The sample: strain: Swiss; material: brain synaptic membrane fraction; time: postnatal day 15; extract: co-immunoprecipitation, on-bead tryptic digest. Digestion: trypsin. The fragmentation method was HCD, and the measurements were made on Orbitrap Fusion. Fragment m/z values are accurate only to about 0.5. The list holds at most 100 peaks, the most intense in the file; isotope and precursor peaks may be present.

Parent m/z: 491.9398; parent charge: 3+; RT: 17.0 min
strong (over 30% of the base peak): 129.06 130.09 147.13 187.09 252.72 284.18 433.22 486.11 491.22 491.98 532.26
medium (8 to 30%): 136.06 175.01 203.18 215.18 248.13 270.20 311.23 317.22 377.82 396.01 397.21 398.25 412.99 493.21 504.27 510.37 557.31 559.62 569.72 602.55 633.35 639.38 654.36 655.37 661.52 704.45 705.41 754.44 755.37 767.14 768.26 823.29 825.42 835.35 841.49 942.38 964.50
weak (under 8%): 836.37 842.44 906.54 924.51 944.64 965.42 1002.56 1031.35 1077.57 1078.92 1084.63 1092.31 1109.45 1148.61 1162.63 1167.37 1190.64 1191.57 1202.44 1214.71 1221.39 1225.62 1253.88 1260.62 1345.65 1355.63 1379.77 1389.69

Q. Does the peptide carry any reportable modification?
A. No.

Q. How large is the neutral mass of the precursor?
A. 1472.798 Da, i.e. (m/z − 1.00728) × 3.

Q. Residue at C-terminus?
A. K (lysine).

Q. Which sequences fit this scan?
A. LRYVTSDELLHK - 0.99

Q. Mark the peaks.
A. y1 = 147.13, y2 = 284.18, y3 = 397.21, y4 = 510.37, y5 = 639.38, y6 = 754.44, y6++ = 377.82, y7 = 841.49, y8 = 942.38, b2 = 270.20, b3 = 433.22, b4 = 532.26, b5 = 633.35, b5++ = 317.22, b7 = 835.35, b8 = 964.50, b9 = 1077.57, b10 = 1190.64, y1-H2O = 129.06, y8-H2O = 924.51, a4 = 504.27, a10 = 1162.63, parent-H2O+++ = 486.11, Y immonium = 136.06, b7 isotope = 836.37, y7 isotope = 842.44, b8 isotope = 965.42, b10 isotope = 1191.57

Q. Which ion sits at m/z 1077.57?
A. Ion: b9. m/z: 1077.57. Corresponds to the first 9 residues (LRYVTSDEL), charge 1+.

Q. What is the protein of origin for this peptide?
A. Prickle-like protein 2 (Prickle2, Q80Y24), residues 802 to 813.